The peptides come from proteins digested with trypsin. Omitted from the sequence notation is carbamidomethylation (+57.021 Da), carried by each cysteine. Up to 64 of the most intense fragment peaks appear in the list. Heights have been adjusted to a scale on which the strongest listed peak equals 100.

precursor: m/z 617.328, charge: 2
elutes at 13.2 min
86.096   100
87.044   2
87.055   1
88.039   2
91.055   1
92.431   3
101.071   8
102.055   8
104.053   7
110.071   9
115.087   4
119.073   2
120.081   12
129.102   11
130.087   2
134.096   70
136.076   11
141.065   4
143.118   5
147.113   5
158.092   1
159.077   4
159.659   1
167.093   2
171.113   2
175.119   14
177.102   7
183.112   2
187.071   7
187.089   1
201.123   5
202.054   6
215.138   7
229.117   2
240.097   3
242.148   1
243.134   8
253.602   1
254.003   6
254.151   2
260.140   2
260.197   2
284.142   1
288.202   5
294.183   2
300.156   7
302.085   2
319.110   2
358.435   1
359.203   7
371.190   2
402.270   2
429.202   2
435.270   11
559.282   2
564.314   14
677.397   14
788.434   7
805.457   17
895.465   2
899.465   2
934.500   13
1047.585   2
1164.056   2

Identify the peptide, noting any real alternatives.
1) ADLEQLEFLR (0.99)

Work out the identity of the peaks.
y1 at 175.119; y2 at 288.202; y3 at 435.270; y4 at 564.314; y5 at 677.397; y6 at 805.457; y7 at 934.500; y8 at 1047.585; b2 at 187.071; b3 at 300.156; b4 at 429.202; y1-17 at 158.092; y6-17 at 788.434; a2 at 159.077; internal DL-28 at 201.123; internal LE-28 at 215.138; internal DL at 229.117; internal QL at 242.148; internal LE at 243.134; internal LEQ at 371.190; imm. L/I at 86.096; imm. D at 88.039; imm. Q at 101.071; imm. E at 102.055; imm. F at 120.081

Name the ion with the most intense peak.
That peak, m/z 86.096, is imm. L/I: the immonium ion of leucine or isoleucine.

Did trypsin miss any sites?
None.

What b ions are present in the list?
b2, b3 and b4.

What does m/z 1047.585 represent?
m/z 1047.585 is identified as y8, representing the last 8 residues (LEQLEFLR), charge 1+.